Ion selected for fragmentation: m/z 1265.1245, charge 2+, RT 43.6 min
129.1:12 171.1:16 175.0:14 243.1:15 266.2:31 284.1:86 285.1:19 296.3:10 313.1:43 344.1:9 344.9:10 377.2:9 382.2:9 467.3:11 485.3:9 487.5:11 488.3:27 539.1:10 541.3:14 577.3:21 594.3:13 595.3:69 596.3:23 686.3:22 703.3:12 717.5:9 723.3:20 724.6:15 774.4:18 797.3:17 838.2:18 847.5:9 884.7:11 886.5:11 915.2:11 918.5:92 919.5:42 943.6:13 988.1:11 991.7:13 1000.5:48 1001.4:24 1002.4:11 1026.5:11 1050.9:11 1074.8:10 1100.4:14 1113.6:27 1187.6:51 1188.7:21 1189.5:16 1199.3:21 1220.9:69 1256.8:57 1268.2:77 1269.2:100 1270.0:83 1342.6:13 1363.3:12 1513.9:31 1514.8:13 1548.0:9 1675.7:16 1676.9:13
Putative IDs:
  VVNMNQQSDTADLLGGYKPVDHK (0.99)
Molecular formula: C108H173N31O37S
Theoretical neutral mass: 2528.2329 Da
Mass error: +0.6 ppm
Bonds covered: 10 of 22
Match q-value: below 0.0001
Precursor neutral mass: 2528.234 Da
Order taken from the database: V1-N3, M4-Q6, Q7-D9, T10-L13, P19-D21, H22-K23
Interpreted peaks: y1-H2O 129.1; a2 171.1; y2-H2O 266.2; y2 284.1; b3-NH3 296.3; b3 313.1; y3-NH3 382.2; b5-NH3 541.3; y5-H2O 577.3; y5 595.3; y5 M+1 596.3; b6 686.3; y6 723.3; b7-NH3 797.3; y7 886.5; y8 943.6; y9 1000.5; y9 M+1 1001.4; b10-NH3 1100.4; y10 1113.6; y14 1513.9; y14 M+1 1514.8

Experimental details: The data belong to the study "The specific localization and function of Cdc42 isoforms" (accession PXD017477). Species: Homo sapiens. Sample conditions: strain: HEK; material: cell lysate; extract: GFP-Trap immunoprecipitation, on-bead trypsin/LysC digest; time: 2 days after transfection. Proteolysis was carried out with trypsin. For these measurements the instrument was Orbitrap Fusion and fragmentation was done by HCD. Fragments were measured at unit resolution, so match them within 0.5 m/z.